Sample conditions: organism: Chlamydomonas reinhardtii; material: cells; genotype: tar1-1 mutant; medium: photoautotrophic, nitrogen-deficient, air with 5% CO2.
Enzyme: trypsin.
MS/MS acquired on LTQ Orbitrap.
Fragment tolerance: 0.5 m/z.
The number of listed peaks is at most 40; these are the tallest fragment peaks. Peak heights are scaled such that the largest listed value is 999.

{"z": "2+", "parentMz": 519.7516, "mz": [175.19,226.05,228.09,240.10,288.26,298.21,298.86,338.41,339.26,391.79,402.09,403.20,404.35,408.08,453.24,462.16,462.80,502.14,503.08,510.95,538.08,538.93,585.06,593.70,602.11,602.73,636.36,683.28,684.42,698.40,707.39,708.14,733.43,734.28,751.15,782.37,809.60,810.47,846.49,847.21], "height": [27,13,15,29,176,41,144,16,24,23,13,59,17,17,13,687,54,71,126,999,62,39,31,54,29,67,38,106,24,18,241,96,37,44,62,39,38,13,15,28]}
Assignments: y1 = 175.19; b2-NH3 = 240.10; y2 = 288.26; b3-NH3 = 339.26; y6++ = 391.79; y3 = 403.20; y3 iso1 = 404.35; p-H2O++ = 510.95; b5 = 636.36; y5 = 683.28; y6-H3PO4 = 684.42; b6-NH3 = 734.28; b6 = 751.15; y6 = 782.37
Peptide candidates:
1) QQVS[Phospho]LDLR - confident, 99%
Modifications: phosphorylation on S4
Chemical formula: C40H72N13O17P
Calculated mass: 1037.4907 Da
Mass error: -2.0 ppm
Share of listed intensity explained: 46%
Backbone bonds with an ion: 5 of 7
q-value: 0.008
Residues whose order the peaks leave open: S4-L5